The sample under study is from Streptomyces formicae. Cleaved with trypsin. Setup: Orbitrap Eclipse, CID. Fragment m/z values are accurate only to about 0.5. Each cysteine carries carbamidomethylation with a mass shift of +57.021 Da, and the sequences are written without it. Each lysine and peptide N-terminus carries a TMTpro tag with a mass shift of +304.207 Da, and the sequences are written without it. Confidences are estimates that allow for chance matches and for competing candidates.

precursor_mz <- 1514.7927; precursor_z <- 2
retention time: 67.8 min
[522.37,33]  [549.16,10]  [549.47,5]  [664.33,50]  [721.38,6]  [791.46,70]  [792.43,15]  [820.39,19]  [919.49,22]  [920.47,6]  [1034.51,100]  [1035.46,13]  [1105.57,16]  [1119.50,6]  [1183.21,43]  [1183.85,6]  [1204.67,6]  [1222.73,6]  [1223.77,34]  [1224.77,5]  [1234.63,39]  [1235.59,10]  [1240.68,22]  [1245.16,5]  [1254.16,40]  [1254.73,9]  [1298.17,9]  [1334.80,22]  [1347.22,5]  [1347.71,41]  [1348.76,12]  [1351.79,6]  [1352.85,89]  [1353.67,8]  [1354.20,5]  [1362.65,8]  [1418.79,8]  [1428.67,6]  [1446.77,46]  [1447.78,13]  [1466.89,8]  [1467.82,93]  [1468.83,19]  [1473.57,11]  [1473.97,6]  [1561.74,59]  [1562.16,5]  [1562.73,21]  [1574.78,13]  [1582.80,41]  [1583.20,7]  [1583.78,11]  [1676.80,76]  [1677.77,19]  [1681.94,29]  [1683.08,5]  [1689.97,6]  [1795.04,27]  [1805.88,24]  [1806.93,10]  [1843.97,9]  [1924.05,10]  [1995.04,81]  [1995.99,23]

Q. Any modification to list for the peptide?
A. None.

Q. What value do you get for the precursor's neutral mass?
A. Result 3027.571 Da; calc: (m/z − 1.00728) × 2.

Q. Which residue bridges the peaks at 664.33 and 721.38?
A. Peak-to-peak difference 57.05; matches glycine (G), residue mass 57.02.

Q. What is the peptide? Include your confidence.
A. EDDGVVDAEIVDDEKPGDAK
Conf.: almost certain

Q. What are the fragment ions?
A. 522.37 [y2], 549.16 [b2], 664.33 [b3], 721.38 [b4], 791.46 [y5], 820.39 [b5], 919.49 [b6], 920.47 [b6 iso1], 1034.51 [b7], 1035.46 [b7 iso1], 1105.57 [b8], 1119.50 [b15++], 1183.21 [y17++], 1223.77 [y6], 1224.77 [y6 iso1], 1234.63 [b9], 1235.59 [b9 iso1], 1240.68 [y18++], 1245.16 [b18-H2O++], 1254.16 [b18++], 1298.17 [y19++], 1334.80 [y7-H2O], 1347.71 [b10], 1348.76 [b10 iso1], 1352.85 [y7], 1353.67 [y7 iso1], 1418.79 [a11], 1428.67 [b11-H2O], 1446.77 [b11], 1447.78 [b11 iso1], 1467.82 [y8], 1468.83 [y8 iso1], 1561.74 [b12], 1582.80 [y9], 1676.80 [b13], 1677.77 [b13 iso1], 1681.94 [y10], 1683.08 [y10 iso1], 1795.04 [y11], 1805.88 [b14], 1806.93 [b14 iso1], 1924.05 [y12], 1995.04 [y13], 1995.99 [y13 iso1]

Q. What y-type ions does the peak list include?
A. y2, y5, y6, y7, y8, y9, y10, y11, y12, y13, y17, y18 and y19.

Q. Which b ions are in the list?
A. b2, b3, b4, b5, b6, b7, b8, b9, b10, b11, b12, b13, b14, b15 and b18.

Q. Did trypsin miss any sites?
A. The peptide contains none.